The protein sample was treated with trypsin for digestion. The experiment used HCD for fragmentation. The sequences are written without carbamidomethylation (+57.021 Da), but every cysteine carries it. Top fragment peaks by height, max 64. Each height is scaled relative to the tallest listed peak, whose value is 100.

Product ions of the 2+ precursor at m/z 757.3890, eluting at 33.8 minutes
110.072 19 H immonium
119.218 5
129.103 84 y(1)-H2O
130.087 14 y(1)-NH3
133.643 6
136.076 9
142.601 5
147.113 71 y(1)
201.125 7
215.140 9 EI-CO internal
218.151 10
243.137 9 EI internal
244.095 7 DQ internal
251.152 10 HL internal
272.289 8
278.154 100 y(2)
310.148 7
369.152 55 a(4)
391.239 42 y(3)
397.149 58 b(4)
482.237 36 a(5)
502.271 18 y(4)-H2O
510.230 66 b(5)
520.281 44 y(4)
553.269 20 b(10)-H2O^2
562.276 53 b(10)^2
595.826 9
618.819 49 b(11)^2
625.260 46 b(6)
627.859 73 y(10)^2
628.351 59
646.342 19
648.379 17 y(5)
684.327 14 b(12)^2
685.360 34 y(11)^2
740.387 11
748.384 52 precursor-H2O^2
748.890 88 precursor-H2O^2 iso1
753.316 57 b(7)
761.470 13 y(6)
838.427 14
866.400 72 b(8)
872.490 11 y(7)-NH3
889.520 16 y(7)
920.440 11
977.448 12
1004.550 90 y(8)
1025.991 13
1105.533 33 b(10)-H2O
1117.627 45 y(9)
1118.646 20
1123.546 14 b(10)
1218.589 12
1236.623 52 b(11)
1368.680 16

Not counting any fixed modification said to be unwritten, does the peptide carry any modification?
None.

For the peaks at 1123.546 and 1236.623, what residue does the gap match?
The step is 113.077; leucine or isoleucine (L/I) has residue mass 113.084 and matches it.

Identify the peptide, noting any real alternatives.
GSDHLDQLKEIMK - 99%

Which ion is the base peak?
m/z 278.154 = y(2); the last 2 residues (MK), charge 1+.

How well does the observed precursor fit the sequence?
Against the calculated m/z of 757.3876, the error is +1.9 ppm.